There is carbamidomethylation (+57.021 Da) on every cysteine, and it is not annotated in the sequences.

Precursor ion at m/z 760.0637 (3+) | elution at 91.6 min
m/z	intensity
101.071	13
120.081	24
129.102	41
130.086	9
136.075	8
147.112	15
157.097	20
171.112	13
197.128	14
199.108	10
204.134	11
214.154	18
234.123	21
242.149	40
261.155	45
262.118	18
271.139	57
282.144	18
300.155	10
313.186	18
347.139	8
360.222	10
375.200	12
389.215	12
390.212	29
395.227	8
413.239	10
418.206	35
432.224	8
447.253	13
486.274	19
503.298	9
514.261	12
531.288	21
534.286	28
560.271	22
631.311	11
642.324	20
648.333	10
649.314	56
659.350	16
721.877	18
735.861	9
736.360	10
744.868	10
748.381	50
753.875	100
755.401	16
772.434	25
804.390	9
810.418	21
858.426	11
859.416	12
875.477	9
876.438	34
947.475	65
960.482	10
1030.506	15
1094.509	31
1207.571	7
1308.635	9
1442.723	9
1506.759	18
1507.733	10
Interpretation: GVNFIQIPTTLM[Oxidation]AQVDSSVGGK (secure, 99%)
PTMs: oxidation on M12; Theoretical neutral mass: 2277.1675 Da; Bond coverage: 18 of 21; Organism: Marchantia polymorpha; Precursor neutral mass: 2277.169 Da
Fragment matches: 101.071: Q immonium | 120.081: F immonium | 129.102: a2 | 130.086: y1-NH3 | 147.112: y1 | 157.097: b2 | 171.112: internal PT-CO | 199.108: internal PT | 204.134: y2 | 214.154: internal IQ-CO | 234.123: internal NF-CO | 242.149: internal IQ | 261.155: y3 | 262.118: internal NF | 271.139: b3 | 282.144: internal PTT-H2O | 300.155: internal PTT | 347.139: internal M[Oxidation]AQ | 360.222: y4 | 375.200: internal NFI | 389.215: internal FIQ | 390.212: a4 | 413.239: internal IPTT | 418.206: b4 | 447.253: y5 | 503.298: a5 | 514.261: b5-NH3 | 531.288: b5 | 534.286: y6 | 560.271: internal PTTLM[Oxidation] | 631.311: internal PTTLM[Oxidation]A | 642.324: b6-NH3 | 649.314: y7 | 659.350: b6 | 721.877: y15-CH4SO^2+ | 744.868: y15-H2O^2+ | 748.381: y8 | 753.875: y15^2+ | 755.401: b7-NH3 | 772.434: b7 | 810.418: y16^2+ | 858.426: y9-H2O | 859.416: y9-NH3 | 876.438: y9 | 947.475: y10 | 1030.506: y11-CH4SO | 1094.509: y11 | 1308.635: y13

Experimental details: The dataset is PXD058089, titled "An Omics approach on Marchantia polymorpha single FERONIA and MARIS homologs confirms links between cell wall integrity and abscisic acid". This one is from Marchantia polymorpha. Experimental condition: run type: fraction series; material: thallus with rhizoids; pooled conditions: Tak-1, Tak-2, Mpfer-1, Mpmri-1; extract: strong cation exchange fractionation; fraction: SCX fraction 5. Peptides were generated by digestion with trypsin. Which instrument and fragmentation? Q Exactive Plus and HCD.